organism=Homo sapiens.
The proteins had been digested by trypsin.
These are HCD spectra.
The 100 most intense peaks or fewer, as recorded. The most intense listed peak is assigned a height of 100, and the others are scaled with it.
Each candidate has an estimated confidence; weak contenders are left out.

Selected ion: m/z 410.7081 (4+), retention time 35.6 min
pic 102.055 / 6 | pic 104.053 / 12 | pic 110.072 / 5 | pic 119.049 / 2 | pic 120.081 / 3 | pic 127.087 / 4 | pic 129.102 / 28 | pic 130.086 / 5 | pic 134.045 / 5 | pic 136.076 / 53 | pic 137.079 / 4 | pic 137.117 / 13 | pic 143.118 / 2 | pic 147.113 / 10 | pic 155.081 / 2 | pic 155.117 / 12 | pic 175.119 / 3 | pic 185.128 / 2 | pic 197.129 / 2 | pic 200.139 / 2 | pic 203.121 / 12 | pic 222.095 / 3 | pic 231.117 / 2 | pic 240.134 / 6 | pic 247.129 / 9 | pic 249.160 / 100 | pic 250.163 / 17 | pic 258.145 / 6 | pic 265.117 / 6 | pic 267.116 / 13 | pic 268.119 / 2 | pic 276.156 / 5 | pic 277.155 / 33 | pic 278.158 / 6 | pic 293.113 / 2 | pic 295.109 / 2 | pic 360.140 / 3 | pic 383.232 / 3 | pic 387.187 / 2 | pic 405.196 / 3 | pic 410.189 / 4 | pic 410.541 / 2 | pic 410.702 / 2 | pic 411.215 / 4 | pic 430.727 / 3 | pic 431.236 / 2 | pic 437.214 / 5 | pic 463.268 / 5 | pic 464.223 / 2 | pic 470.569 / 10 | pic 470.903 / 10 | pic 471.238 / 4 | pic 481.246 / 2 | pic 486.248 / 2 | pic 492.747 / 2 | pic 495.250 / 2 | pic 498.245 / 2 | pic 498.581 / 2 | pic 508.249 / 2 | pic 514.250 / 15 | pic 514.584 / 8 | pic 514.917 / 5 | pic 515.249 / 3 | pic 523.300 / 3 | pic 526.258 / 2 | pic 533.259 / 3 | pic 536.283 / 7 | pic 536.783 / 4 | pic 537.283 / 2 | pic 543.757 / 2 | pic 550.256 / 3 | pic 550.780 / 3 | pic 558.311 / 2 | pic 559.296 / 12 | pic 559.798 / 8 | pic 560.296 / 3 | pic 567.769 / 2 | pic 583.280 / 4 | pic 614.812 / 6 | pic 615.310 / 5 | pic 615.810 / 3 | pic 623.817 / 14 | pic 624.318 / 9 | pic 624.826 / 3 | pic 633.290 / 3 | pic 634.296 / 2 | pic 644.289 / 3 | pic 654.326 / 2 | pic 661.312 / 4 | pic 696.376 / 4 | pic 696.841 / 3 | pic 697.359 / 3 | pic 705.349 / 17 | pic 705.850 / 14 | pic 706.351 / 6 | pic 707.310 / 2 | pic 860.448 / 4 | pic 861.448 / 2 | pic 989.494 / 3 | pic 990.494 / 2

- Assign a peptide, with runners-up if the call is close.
  VMYEKEAKQQEEK - secure, 99%

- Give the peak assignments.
  102.055 = immonium E, 104.053 = immonium M, 129.102 = y(1)-H2O, 130.086 = y(1)-NH3, 136.076 = immonium Y, 137.079 = immonium Y isotope, 147.113 = y(1), 203.121 = a(2), 231.117 = b(2), 258.145 = y(2)-H2O, 276.156 = y(2), 387.187 = y(3)-H2O, 405.196 = y(3), 410.702 = prec⁴⁺, 430.727 = y(7)²⁺, 470.569 = y(11)³⁺, 470.903 = y(11)³⁺ isotope, 471.238 = y(11)³⁺ 2nd isotope, 481.246 = b(8)-H2O²⁺, 486.248 = y(8)-H2O²⁺, 495.250 = y(8)²⁺, 514.250 = y(12)³⁺, 514.584 = y(12)³⁺ isotope, 514.917 = y(12)³⁺ 2nd isotope, 515.249 = y(4)-H2O, 533.259 = y(4), 550.780 = y(9)-NH3²⁺, 559.296 = y(9)²⁺, 559.798 = y(9)²⁺ isotope, 560.296 = y(9)²⁺ 2nd isotope, 614.812 = y(10)-H2O²⁺, 615.310 = y(10)-H2O²⁺ isotope, 615.810 = y(10)-H2O²⁺ 2nd isotope, 623.817 = y(10)²⁺, 624.318 = y(10)²⁺ isotope, 644.289 = y(5)-NH3, 661.312 = y(5), 696.841 = y(11)-NH3²⁺, 705.349 = y(11)²⁺, 705.850 = y(11)²⁺ isotope, 706.351 = y(11)²⁺ 2nd isotope, 860.448 = y(7), 861.448 = y(7) isotope, 989.494 = y(8), 990.494 = y(8) isotope